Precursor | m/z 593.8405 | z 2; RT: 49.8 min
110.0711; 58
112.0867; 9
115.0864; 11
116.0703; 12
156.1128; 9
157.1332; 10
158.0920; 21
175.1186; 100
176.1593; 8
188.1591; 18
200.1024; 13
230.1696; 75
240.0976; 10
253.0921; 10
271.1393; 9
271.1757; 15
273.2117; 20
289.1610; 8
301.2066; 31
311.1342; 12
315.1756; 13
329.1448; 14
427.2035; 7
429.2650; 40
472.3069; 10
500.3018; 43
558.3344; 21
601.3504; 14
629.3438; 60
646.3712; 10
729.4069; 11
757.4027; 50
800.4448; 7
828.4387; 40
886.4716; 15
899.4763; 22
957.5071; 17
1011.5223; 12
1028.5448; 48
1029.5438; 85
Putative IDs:
- [+229.1629]-AQAEQAALR | very high
Mods: a TMT 6/10/11-plex tag on the N-terminus | Chemical formula: C47[13C]4H88N15[15N]O16 | Calculated monoisotopic mass: 1185.6669 Da | Bond coverage: 8 of 8 | Source protein: Plectin (PLEC, Q15149) | Residues: 2287-2295 | Residues whose order the peaks leave open: none
Peaks accounted for: 175.1186: y1 | 558.3344: y5 | 886.4716: y8 | 301.2066: b1 | 429.2650: b2 | 500.3018: b3 | 629.3438: b4 | 757.4027: b5 | 828.4387: b6 | 899.4763: b7 | 158.0920: y1-NH3 | 271.1757: y2-NH3 | 273.2117: a1 | 472.3069: a3 | 601.3504: a4 | 729.4069: a5 | 800.4448: a6 | 200.1024: QA internal | 271.1393: QAA internal | 311.1342: QAE-H2O internal | 329.1448: QAE internal | 112.0867: imm(R-NH3) | 230.1696: intact tag

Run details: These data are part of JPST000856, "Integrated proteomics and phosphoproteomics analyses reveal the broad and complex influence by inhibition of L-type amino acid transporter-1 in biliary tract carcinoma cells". Sample origin: Homo sapiens. Recorded for this sample: strain: KKU-213; material: biliary tract cancer cells; extract: whole proteome. The digestion used trypsin. Instrument: Q Exactive.